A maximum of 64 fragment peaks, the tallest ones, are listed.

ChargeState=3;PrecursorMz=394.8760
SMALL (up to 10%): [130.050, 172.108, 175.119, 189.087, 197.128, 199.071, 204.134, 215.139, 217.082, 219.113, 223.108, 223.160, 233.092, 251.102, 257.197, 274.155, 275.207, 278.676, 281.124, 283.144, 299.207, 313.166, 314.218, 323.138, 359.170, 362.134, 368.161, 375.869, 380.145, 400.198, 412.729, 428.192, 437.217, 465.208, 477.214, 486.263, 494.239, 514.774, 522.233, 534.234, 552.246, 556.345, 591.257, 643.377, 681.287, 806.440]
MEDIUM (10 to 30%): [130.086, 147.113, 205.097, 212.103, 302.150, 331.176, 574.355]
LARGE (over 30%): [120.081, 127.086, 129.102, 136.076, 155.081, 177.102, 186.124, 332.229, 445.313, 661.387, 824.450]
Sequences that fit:
1. GPGFYSEIGKK (prob. 99%)
Modifications: none | Monoisotopic mass: 1181.6081 Da | Error: -1.6 ppm | Bonds covered: 10 of 10 | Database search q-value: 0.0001 | Order not shown by the fragments: none
Matched peaks:
* 147.11 = y1
* 275.21 = y2
* 332.23 = y3
* 445.31 = y4
* 223.16 = y4++
* 574.36 = y5
* 661.39 = y6
* 824.45 = y7
* 412.73 = y7++
* 486.26 = y8++
* 514.77 = y9++
* 375.87 = y10+++
* 155.08 = b2
* 212.10 = b3
* 359.17 = b4
* 522.23 = b5
* 129.10 = y1-H2O
* 130.09 = y1-NH3
* 257.20 = y2-H2O
* 314.22 = y3-H2O
* 556.35 = y5-H2O
* 278.68 = y5-H2O++
* 643.38 = y6-H2O
* 806.44 = y7-H2O
* 591.26 = b6-H2O
* 127.09 = a2
* 331.18 = a4
* 494.24 = a5
* 177.10 = internal GF-CO
* 186.12 = internal GK
* 189.09 = internal SE-CO
* 199.07 = internal SE-H2O
* 205.10 = internal GF
* 217.08 = internal SE
* 223.11 = internal YS-CO
* 233.09 = internal YS-H2O
* 251.10 = internal YS
* 299.21 = internal IGK
* 302.15 = internal PGF
* 362.13 = internal YSE-H2O
* 368.16 = internal GFY
* 380.15 = internal YSE
* 552.25 = internal PGFYS
* 681.29 = internal PGFYSE
* 120.08 = imm. F
* 136.08 = imm. Y

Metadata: Species sampled: Marchantia polymorpha. Enzyme: trypsin. Spectra were acquired by HCD fragmentation; the instrument was Orbitrap Exploris 480.